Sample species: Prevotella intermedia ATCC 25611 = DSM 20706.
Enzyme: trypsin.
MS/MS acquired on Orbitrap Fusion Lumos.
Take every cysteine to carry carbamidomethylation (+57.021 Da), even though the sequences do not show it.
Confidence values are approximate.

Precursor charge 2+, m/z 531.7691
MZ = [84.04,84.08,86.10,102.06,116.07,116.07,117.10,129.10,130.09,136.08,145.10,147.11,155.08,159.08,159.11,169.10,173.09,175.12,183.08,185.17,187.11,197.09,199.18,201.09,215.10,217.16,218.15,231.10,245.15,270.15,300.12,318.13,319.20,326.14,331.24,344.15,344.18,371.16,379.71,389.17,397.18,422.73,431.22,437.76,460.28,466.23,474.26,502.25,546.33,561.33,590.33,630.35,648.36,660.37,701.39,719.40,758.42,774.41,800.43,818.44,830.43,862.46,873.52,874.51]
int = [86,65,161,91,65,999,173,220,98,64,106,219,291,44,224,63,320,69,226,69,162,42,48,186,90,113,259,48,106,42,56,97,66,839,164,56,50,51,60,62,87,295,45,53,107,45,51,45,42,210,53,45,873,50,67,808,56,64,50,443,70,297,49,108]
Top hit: EAE[Methyl]ASTELAK - 85%
Modified residues: methylation on E3
Elemental formula: C44H75N11O19
Precursor mass error: -0.4 ppm
Backbone bonds with an ion: 8 of 9
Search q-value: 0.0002
Peak assignments: 147.11 y1 +K; 218.15 y2 +A; 331.24 y3 +L; 460.28 y4 +E; 561.33 y5 +T; 648.36 y6 +S; 719.40 y7 +A; 862.46 y8 +E[Methyl]; 201.09 b2 +EA; 344.15 b3 +E[Methyl]; 129.10 y1-H2O; 130.09 y1-NH3; 630.35 y6-H2O; 701.39 y7-H2O; 422.73 y8-H2O(2+); 183.08 b2-H2O; 326.14 b3-H2O; 397.18 b4-H2O; 102.06 a1; 173.09 a2; 159.08 internal AS; 187.11 internal AE[Methyl]-CO; 197.09 internal AE[Methyl]-H2O; 215.10 internal AE[Methyl]; 231.10 internal TE; 300.12 internal STE-H2O; 318.13 internal STE; 344.18 internal TEL; 389.17 internal ASTE; 431.22 internal STEL; 84.04 E-H2O immonium; 84.08 K-NH3 immonium; 86.10 L/I immonium